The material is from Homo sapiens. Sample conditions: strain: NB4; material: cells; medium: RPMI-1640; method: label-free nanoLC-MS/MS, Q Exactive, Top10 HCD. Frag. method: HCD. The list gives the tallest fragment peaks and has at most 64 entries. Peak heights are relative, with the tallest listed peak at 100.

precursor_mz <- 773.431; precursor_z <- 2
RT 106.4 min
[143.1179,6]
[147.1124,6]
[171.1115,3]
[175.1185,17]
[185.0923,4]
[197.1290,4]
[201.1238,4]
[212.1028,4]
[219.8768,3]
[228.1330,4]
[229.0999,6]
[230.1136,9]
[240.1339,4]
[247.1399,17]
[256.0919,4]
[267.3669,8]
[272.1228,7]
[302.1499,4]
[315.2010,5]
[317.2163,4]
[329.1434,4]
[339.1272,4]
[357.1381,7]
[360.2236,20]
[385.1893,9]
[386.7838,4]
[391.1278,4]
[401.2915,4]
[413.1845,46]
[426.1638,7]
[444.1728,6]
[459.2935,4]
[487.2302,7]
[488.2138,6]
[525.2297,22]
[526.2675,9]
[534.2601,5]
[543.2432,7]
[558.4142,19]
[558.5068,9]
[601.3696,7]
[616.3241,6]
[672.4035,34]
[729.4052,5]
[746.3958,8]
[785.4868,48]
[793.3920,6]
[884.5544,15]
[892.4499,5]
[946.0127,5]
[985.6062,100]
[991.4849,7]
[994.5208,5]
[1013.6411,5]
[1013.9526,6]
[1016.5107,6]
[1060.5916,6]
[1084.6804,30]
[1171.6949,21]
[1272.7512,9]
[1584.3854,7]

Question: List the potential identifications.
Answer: DGTTSVTVLAAELLR
Confidence in the match: 99%

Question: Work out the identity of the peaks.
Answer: 175.1185 y1; 201.1238 int. VT; 256.0919 b3-H2O; 272.1228 int. AAE; 357.1381 b4-H2O; 401.2915 y3; 444.1728 b5-H2O; 543.2432 b6-H2O; 601.3696 y5; 672.4035 y6; 785.4868 y7; 884.5544 y8; 985.6062 y9; 1016.5107 b11; 1084.6804 y10; 1171.6949 y11; 1272.7512 y12

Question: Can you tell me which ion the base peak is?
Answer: The m/z 985.6062 peak is y9, meaning the last 9 residues (TVLAAELLR), charge 1+.

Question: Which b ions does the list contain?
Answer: b11.

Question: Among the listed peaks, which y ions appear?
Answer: y1, y3, y5, y6, y7, y8, y9, y10, y11 and y12.

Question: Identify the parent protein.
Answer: T-complex protein 1 subunit beta (CCT2, P78371), residues 97 to 111.